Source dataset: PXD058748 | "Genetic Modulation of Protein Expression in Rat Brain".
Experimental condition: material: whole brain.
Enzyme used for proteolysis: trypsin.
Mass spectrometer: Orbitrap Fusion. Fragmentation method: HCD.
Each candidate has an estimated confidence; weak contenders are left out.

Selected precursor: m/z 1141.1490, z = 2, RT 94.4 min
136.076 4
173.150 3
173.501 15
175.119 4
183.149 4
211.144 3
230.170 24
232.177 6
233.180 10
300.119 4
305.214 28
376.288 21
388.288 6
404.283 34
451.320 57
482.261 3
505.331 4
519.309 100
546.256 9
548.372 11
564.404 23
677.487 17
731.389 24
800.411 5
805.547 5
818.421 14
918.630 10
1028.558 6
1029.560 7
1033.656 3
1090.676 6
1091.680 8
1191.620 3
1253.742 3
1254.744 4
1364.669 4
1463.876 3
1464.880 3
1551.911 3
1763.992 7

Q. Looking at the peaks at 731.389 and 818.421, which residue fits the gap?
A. The separation is 87.032, consistent with serine (S) at residue mass 87.032.

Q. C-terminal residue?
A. Lysine, i.e. K.

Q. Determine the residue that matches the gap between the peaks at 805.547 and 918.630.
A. The gap is 113.083, which matches leucine or isoleucine (L/I), residue mass 113.084.

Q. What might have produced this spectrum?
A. [+304.2071]-VDPDSPLYGDLQLLK[+304.2071], probability 99%

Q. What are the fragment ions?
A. 136.08 is imm Y | 183.15 is int PL-28 | 211.14 is int PL | 300.12 is int PDS | 305.21 is cleaved tag | 376.29 is a1 | 404.28 is b1 | 451.32 is y1 | 519.31 is b2 | 546.26 is int PLYGD | 564.40 is y2 | 677.49 is y3 | 731.39 is b4 | 800.41 is b5-18 | 805.55 is y4 | 818.42 is b5 | 918.63 is y5 | 1028.56 is b7 | 1029.56 is b7 iso1 | 1033.66 is y6 | 1090.68 is y7 | 1091.68 is y7 iso1 | 1191.62 is b8 | 1253.74 is y8 | 1254.74 is y8 iso1 | 1463.88 is y10 | 1464.88 is y10 iso1

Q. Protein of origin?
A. Ubiquitin-conjugating enzyme E2 Q2 (Ube2q2l, A6JZZ5), residues 243 to 257.